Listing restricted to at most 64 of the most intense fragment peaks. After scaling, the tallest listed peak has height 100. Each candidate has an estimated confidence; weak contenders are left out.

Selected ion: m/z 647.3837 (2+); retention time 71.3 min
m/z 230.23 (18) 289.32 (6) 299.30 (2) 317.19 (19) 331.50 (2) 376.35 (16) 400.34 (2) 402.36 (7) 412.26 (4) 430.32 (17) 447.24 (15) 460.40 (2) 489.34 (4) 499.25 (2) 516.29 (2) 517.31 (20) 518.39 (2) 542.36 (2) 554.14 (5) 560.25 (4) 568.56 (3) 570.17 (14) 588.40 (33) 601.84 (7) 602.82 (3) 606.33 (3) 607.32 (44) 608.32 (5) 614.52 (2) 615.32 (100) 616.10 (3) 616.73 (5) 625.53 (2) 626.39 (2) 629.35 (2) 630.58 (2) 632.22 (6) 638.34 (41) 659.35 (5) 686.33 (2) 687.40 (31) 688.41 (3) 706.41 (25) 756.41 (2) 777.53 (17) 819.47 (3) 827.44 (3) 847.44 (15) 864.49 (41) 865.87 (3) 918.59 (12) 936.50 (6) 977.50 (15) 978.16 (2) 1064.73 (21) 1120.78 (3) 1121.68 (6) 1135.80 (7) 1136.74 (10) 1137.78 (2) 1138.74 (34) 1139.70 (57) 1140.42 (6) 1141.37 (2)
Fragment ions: y1 +K[+229.1629] 376.35, y2 +A 447.24, y3 +C[+57.0215] 607.32, y4 +V 706.41, y5 +A 777.53, y6 +S 864.49, y7 +L 977.50, b1 +[+229.1629]-S 317.19, b2 +L 430.32, b3 +S 517.31, b4 +A 588.40, b5 +V 687.40, b6 +C[+57.0215] 847.44, b7 +A 918.59, b2-H2O 412.26, b3-H2O 499.25, a1 289.32, a2 402.36, a6 819.47, p-H2O++ 638.34, b3 isotope 518.39, y3 isotope 608.32
Rank 1: [+229.1629]-SLSAVC[+57.0215]AK[+229.1629] [confident]
Formula: C50[13C]8H102N12[15N]2O16S
Mass error: +0.0 ppm
Explained intensity: 52%
Bond coverage: 7 of 7
Source protein: Translation initiation factor 3 subunit M (PAPYR_6100, A0ABQ8UG81)
Protein positions: 93-100
Species: Paratrimastix pyriformis
Stretches of unproven order: none

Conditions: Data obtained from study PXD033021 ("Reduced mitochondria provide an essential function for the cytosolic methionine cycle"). The sample comes from Paratrimastix pyriformis. Conditions of this sample: material: cells; tmt channels: differential centrifugation subcellular fractions (LOPIT). The proteins had been digested by trypsin. Instrument used: Orbitrap Fusion. Fragmentation used: CID. Expect fragment mass errors of up to 0.5 m/z.